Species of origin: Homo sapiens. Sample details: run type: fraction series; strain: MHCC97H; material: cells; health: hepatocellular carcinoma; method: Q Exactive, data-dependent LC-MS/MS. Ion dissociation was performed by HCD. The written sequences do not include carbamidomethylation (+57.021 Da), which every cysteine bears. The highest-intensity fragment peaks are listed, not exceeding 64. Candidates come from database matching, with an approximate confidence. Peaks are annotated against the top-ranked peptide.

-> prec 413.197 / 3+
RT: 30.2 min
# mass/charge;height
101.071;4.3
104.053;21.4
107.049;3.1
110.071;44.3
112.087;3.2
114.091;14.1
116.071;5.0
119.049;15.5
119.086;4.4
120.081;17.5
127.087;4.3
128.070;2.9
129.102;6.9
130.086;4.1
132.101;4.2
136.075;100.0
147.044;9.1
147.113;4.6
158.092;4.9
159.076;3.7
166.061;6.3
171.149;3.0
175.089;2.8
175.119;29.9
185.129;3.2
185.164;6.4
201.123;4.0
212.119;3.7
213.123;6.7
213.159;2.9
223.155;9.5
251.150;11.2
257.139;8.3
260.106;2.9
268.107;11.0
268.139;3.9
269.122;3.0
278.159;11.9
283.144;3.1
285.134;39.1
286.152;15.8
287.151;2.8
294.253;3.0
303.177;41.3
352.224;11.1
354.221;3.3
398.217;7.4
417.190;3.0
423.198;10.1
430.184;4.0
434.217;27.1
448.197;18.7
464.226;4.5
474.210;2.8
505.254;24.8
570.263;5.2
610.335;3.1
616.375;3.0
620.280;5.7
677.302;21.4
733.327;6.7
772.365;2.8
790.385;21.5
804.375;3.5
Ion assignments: y1 175.119 | y2 303.177 | y3 434.217 | y4 505.254 | y5 620.280 | y6 677.302 | y7 790.385 | y8++ 464.226 | b3 448.197 | b6 733.327 | y1-NH3 158.092 | y2-NH3 286.152 | y3-NH3 417.190 | b3-H2O 430.184 | a2 283.144 | internal-HL-CO 223.155 | internal-HL 251.150 | internal-FH-CO 257.139 | internal-MQ 260.106 | internal-FH 285.134 | internal-FHL 398.217 | internal-HLGD 423.198 | immonium Q 101.071 | immonium M 104.053 | immonium H 110.071 | immonium R-NH3 112.087 | immonium F 120.081 | immonium Y 136.075
Candidate: YFHLGDAMQR
Probability: 0.99
Next best: none close
Matched intensity: 73% | Backbone bonds with an ion: 8 of 9 | From protein: Aspartyl/asparaginyl beta-hydroxylase (ASPH, Q12797) | Observed mass: 1236.569 Da | Order taken from the database: Y1-F2